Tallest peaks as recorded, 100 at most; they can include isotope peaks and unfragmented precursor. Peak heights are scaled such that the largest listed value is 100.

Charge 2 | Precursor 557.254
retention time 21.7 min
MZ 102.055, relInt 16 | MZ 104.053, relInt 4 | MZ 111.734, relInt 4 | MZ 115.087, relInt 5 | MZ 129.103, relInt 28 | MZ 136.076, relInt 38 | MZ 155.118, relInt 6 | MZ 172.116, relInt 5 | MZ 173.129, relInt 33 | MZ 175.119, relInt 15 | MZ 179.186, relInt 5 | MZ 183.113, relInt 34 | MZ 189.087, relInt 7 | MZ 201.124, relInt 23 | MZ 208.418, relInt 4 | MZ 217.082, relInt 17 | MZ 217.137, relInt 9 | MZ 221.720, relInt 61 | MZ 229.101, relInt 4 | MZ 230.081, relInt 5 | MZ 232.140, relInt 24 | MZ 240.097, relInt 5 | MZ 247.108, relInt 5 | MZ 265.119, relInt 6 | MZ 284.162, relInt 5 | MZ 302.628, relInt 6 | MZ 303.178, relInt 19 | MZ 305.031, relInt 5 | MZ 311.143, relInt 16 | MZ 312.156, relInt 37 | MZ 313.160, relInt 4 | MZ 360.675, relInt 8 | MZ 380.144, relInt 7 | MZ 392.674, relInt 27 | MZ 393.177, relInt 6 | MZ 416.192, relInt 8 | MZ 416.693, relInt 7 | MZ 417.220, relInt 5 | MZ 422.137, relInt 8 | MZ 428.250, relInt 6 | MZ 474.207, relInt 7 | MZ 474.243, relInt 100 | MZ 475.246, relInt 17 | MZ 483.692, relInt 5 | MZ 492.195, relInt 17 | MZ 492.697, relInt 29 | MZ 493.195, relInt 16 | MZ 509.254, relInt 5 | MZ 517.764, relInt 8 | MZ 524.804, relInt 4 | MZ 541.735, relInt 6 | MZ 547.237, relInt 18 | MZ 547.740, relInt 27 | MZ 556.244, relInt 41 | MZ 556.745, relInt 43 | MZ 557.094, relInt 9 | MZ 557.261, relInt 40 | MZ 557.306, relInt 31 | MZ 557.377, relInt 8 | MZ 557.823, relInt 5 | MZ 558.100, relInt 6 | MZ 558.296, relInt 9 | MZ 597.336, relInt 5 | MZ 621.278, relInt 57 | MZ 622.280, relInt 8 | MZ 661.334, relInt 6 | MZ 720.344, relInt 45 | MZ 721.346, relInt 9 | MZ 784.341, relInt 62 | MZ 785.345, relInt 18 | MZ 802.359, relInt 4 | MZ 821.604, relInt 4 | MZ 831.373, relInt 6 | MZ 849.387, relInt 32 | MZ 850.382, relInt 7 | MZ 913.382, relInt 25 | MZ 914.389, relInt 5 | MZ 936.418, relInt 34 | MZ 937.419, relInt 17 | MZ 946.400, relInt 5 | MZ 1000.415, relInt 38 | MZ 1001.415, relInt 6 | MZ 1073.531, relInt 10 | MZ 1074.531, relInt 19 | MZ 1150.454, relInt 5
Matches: {"LSEYM[Oxidation]GNAGR": "firm"}
Elemental formula: C45H72N14O17S
From protein: Catenin alpha-1 (CTNNA1, P35221)
Position in protein: 348-357
Protein's organism: Homo sapiens
Neutral mass: 1112.493 Da
Explained peaks: 102.055 immonium E, 104.053 immonium M, 136.076 immonium Y, 173.129 a2+, 175.119 y1+, 183.113 b2-H2O+, 189.087 internal-SE-CO, 201.124 b2+, 217.082 internal-SE, 232.140 y2+, 302.628 y6-NH3++, 303.178 y3+, 311.143 y6++, 312.156 b3-H2O+, 313.160 b3-H2O+ 13C, 360.675 y7-CH4SO++, 380.144 internal-SEY, 392.674 y7++, 393.177 y7++ 13C, 417.220 y4+, 474.243 y5+, 475.246 y5+ 13C, 492.195 y9-NH3++, 621.278 y6+, 622.280 y6+ 13C, 720.344 y7-CH4SO+, 721.346 y7-CH4SO+ 13C, 784.341 y7+, 785.345 y7+ 13C, 849.387 y8-CH4SO+, 913.382 y8+, 914.389 y8+ 13C, 936.418 y9-CH4SO+, 937.419 y9-CH4SO+ 13C, 1000.415 y9+, 1001.415 y9+ 13C

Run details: Species sampled: Homo sapiens. Experimental condition: material: bladder tissue; method: LC-MS/MS, Q Exactive HF. How were the ions fragmented? By HCD.